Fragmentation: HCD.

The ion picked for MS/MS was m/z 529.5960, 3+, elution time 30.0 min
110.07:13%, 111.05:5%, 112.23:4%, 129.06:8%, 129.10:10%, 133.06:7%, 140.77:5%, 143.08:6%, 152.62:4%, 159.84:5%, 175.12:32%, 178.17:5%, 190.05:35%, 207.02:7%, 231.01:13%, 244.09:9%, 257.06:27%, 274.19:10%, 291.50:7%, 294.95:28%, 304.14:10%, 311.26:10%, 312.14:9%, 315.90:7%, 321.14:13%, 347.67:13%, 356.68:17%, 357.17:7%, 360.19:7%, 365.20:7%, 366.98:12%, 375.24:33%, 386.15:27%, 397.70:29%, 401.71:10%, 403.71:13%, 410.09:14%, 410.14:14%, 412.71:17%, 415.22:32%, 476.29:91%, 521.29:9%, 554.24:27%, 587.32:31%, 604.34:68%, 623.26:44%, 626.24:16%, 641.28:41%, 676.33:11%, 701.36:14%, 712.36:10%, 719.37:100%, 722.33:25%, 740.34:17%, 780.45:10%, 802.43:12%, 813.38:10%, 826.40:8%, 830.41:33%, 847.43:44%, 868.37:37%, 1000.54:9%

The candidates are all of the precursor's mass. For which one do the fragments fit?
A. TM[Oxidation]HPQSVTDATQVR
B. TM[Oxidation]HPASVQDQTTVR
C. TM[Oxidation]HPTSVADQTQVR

B fits best.

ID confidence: 99%
Fragment assignments:
y1 +R	175.12
y2 +V	274.19
y3 +T	375.24
y4 +T	476.29
y5 +Q	604.34
y6 +D	719.37
y6^2	360.19
y7 +Q	847.43
b3 +TM[Oxidation]H	386.15
b5 +PA	554.24
b6 +S	641.28
b6^2	321.14
b7 +V	740.34
y5-NH3	587.32
y6-H2O	701.36
y7-NH3	830.41
y7-H2O^2	415.22
b6-H2O	623.26
b6-H2O^2	312.14
b7-H2O	722.33
internal QD	244.09
imm. H	110.07